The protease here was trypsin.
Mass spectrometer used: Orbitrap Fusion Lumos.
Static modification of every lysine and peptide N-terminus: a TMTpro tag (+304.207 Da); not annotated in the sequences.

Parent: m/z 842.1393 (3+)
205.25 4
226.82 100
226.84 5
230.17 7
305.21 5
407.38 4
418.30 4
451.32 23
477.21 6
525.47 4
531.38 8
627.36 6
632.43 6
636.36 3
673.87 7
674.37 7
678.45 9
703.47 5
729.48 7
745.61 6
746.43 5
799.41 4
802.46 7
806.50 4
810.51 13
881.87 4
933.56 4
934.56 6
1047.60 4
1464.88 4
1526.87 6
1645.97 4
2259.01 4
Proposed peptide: LITATENGNQLMQQNIK - confident, 99%
PTMs: only the fixed ones | Molecular formula: C96[13C]14H188N26[15N]4O34S | Monoisotopic mass: 2523.3976 Da | Cleavages seen: 10 of 16 | Neutral mass: 2523.396 Da | Order not shown by the fragments: T5-E6, G8-M12, N15-I16
Interpreted peaks:
  451.32 y1
  678.45 y3
  806.50 y4
  934.56 y5
  418.30 b1
  531.38 b2
  632.43 b3
  703.47 b4
  933.56 b6
  1047.60 b7
  305.21 tag ion